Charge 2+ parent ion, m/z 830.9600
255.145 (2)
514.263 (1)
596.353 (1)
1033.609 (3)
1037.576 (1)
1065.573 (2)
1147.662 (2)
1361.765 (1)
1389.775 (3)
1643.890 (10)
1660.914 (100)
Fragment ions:
- 1660.914: precursor
- 1033.609: y_11
- 1065.573: b_10
- 255.145: y_2-NH3
- 1147.662: y_12
- 1037.576: a_10
- 596.353: y_6
- 514.263: b_4
Likeliest peptide: RDLENPGLGIPGGLPR, probability 90%
Chemical formula: C72H121N23O22
Calculated mass: 1659.9057 Da
Precursor error: -0.1 ppm
Matched intensity: 88%
Observed mass: 1659.905 Da
Residues the ladder does not order: R1-E4, P6-I10, P11-R16

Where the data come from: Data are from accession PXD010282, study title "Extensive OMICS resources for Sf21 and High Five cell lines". The study covers Spodoptera frugiperda and Trichoplusia ni. The sample: strain: High Five; material: cells; extract: tryptic peptides, high pH reversed-phase prefractionated; method: MaxQuant Andromeda peak list, HCD FTMS. The peptides come from proteins digested with trypsin. Note that fragments of known charge are reported as if singly charged.